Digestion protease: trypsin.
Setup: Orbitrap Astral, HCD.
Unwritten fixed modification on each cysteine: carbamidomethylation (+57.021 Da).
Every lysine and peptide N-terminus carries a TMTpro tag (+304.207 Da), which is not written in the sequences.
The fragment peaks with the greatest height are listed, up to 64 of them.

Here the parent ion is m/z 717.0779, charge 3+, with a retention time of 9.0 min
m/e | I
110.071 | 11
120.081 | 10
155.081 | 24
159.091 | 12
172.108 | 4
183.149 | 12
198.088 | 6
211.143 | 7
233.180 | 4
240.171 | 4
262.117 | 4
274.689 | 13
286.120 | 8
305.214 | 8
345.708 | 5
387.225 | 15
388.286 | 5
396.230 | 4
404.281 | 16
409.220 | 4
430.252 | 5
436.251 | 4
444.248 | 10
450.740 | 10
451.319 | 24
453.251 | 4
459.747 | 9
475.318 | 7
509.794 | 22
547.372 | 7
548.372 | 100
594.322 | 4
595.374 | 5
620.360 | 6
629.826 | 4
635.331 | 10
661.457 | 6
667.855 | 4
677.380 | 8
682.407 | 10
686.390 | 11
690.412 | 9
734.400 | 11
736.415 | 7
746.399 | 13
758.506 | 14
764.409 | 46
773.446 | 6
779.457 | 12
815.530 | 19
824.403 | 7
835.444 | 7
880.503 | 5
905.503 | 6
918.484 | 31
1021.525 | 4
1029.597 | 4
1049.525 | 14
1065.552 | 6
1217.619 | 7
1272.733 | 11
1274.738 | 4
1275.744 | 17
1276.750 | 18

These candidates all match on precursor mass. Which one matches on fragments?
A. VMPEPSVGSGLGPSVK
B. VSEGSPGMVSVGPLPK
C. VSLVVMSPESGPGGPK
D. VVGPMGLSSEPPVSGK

(B)
Count of matched b and y ions: 2 for A, 12 for B, 4 for C and 3 for D.

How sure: very strong, 99%
Ion assignments: 155.081 internal PG | 183.149 internal PL-CO | 211.143 internal PL | 274.689 y2^2 | 286.120 internal PGM | 305.214 intact tag | 404.281 b1 | 451.319 y1 | 548.372 y2 | 620.360 b3 | 661.457 y3 | 677.380 b4 | 736.415 a5 | 746.399 b5-H2O | 758.506 y4 | 764.409 b5 | 815.530 y5 | 918.484 b7 | 1021.525 a8 | 1049.525 b8 | 1217.619 b10-H2O